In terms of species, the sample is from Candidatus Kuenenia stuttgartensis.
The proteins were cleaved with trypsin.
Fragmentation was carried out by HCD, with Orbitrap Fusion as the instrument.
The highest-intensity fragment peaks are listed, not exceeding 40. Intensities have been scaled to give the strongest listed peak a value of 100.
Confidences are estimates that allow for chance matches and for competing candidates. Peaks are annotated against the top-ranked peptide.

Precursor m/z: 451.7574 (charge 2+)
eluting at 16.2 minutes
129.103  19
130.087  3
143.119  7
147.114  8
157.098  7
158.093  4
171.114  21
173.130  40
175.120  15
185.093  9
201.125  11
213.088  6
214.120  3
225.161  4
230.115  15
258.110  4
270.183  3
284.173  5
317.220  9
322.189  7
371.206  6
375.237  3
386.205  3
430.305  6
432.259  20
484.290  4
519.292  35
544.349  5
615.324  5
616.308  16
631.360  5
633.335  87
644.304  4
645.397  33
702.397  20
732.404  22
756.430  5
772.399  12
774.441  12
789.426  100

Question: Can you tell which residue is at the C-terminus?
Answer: Arginine (R)

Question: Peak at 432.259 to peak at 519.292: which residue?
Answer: The distance between the peaks is 87.033, which fits the residue mass of serine (S), 87.032.

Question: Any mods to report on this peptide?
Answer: No modification to report.

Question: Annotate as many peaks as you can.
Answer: y1 +R at 175.120; y3 +SI at 375.237; y4 +G at 432.259; y5 +S at 519.292; y6 +N at 633.335; y7 +V at 732.404; y8 +G at 789.426; b2 +IG at 171.114; b3 +V at 270.183; y1-NH3 at 158.093; y6-H2O at 615.324; y6-NH3 at 616.308; y8-NH3 at 772.399; a2 at 143.119; int(GV-CO) at 129.103; int(GV) at 157.098; int(SI-CO) at 173.130; int(SI) at 201.125; int(VN) at 214.120

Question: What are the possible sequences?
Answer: IGVNSGSIR (prob. 99%)